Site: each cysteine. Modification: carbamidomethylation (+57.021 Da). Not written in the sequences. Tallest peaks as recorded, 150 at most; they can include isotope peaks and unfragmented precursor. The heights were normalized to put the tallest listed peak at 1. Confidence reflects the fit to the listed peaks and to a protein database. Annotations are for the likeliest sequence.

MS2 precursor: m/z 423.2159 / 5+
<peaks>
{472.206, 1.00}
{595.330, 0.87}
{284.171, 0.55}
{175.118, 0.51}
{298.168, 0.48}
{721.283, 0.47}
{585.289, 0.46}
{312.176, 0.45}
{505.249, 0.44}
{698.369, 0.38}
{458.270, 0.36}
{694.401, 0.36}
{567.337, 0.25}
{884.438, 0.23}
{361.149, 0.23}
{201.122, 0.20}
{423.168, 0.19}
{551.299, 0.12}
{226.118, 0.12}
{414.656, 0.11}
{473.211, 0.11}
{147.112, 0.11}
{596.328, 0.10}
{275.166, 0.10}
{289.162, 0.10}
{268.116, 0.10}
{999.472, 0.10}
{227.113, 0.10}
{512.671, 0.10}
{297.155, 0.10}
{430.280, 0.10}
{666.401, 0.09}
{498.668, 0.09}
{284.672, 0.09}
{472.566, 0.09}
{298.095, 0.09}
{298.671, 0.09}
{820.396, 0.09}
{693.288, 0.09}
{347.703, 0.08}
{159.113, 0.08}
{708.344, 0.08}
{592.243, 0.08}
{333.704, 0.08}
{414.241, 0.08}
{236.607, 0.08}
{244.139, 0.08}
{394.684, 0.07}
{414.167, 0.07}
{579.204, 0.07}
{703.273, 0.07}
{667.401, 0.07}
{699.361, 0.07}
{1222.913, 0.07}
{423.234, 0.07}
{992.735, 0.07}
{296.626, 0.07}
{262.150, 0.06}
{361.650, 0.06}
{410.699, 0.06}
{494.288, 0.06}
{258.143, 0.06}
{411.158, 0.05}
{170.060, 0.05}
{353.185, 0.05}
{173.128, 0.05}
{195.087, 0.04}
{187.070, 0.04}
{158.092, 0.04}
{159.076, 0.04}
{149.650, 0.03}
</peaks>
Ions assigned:
y_1 +R: 175.118
y_2 +H: 312.176
y_3 +C: 472.206
y_3++: 236.607
y_4 +L: 585.289
y_5 +L: 698.369
y_7 +GE: 884.438
y_8 +D: 999.472
b_2 +SR: 244.139
b_4 +LT: 458.270
b_5 +H: 595.330
b_5++: 298.168
b_6 +V: 694.401
b_6++: 347.703
y_1-NH3: 158.092
b_2-NH3: 227.113
b_5-H2O++: 289.162
a_5: 567.337
a_6: 666.401
internal-GE-CO: 159.076
internal-GE: 187.070
internal-GH: 195.087
internal-PQ: 226.118
internal-CH: 298.095
internal-PQGHDG: 592.243
b_5++ 13C: 298.671
y_3 13C: 473.211
b_5 13C: 596.328
a_6 13C: 667.401
Assignment: SRLTHVPQGHDGELLCHR
How sure: very strong, 99%
Modifications: only the fixed ones; Formula: C88H142N32O27S; Cleavages seen: 11 of 17; From protein: Epididymis-specific alpha-mannosidase (MAN2B2, Q9Y2E5); Location: 682-699

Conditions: The sample was obtained from Homo sapiens. The sample: material: urine; method: MStern blot, Q Exactive, 75 min gradient, DDA. Cleaved with trypsin. Fragment ions were generated by HCD.